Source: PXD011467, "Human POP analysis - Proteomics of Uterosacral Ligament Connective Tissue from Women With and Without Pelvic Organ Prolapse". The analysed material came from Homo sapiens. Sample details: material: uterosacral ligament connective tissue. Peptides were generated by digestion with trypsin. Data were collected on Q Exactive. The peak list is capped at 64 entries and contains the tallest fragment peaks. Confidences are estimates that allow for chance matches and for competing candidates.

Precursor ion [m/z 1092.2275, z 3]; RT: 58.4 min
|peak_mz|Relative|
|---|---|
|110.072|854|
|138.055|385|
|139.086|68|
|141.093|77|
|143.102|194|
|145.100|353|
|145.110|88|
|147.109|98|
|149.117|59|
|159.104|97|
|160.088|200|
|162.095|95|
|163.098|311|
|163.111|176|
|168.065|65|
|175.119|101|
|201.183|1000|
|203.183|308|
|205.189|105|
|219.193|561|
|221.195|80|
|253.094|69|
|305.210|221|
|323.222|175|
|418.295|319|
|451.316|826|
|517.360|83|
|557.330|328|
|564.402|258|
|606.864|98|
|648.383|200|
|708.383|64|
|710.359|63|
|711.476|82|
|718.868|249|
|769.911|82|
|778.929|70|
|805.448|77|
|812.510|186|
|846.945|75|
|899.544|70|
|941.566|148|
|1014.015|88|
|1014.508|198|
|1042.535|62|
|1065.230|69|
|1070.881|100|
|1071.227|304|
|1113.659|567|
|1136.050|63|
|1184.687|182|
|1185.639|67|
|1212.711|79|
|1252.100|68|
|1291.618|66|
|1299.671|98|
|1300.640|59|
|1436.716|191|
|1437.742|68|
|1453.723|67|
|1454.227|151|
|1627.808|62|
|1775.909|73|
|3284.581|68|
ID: (+304.21)-LVRPEVDVM(+15.99)C(+57.02)TAFHDNEETFLK(+304.21)
ID confidence: 0.99
Competing matches: -
Mods: an iTRAQ 8-plex tag on the N-terminus, oxidation on M9, carbamidomethylation on C10 and an iTRAQ 8-plex tag on K22
Theoretical neutral mass: 3273.6623 Da
Matched intensity: 40%
Bonds covered: 12 of 21
Protein: Albumin (ALB, P02768)
Protein's organism: Homo sapiens
Fragment assignments: 451.316 (y1) | 564.402 (y2) | 711.476 (y3) | 812.510 (y4) | 941.566 (y5) | 1299.671 (y8) | 1436.716 (y9) | 718.868 (y9++) | 418.295 (b1) | 517.360 (b2) | 899.544 (b5) | 1113.659 (b7) | 557.330 (b7++) | 1212.711 (b8) | 606.864 (b8++) | 710.359 (y9-NH3++) | 110.072 (imm(H)) | 305.210 (intact tag)